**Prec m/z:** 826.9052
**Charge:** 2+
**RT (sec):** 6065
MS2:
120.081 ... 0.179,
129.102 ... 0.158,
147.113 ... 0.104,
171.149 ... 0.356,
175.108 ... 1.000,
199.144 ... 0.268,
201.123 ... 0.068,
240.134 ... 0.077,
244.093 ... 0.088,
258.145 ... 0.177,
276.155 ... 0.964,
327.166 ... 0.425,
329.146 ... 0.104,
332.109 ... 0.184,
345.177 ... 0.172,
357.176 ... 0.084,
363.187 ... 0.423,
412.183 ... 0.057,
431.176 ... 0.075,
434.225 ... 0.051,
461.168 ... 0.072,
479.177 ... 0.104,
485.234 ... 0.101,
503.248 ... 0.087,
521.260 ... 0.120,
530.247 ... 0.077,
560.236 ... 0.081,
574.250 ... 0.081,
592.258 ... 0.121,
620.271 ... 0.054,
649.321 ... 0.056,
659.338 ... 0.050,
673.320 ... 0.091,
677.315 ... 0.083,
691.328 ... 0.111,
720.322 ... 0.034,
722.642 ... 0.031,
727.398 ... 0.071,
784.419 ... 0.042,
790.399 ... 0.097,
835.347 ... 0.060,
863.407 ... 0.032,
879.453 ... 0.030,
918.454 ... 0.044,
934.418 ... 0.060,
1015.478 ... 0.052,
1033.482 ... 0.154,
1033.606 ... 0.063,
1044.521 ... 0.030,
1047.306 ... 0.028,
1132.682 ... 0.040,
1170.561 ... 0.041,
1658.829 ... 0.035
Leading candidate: VVSEDFLQDVSASTK[+27.9949]
Probability correct: 90%
Elemental formula: C71H113N17O28; Explained intensity: 68%; Measured neutral mass: 1651.796 Da
What each peak is:
  175.11 y1
  276.16 y2
  363.19 y3
  434.23 y4
  521.26 y5
  863.41 y8
  199.14 b2
  530.25 b5
  677.32 b6
  790.40 b7
  918.45 b8
  1033.48 b9
  258.15 y2-H2O
  345.18 y3-H2O
  503.25 y5-H2O
  1015.48 b9-H2O
  171.15 a2
  649.32 a6
  244.09 internal QD
  332.11 internal SED
  357.18 internal LQD
  431.18 internal VSED
  479.18 internal SEDF
  120.08 F immonium

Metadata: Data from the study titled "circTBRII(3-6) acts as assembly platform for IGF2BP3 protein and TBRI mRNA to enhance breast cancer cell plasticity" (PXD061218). Organism(s): Homo sapiens. Sample conditions: strain: MDA-MB-231; material: cell lysate; extract: RNA pull-down with biotinylated antisense probe, on-bead tryptic digest. Enzymatic digestion was performed using trypsin. Fragmentation by HCD; spectra measured on Orbitrap Exploris 480.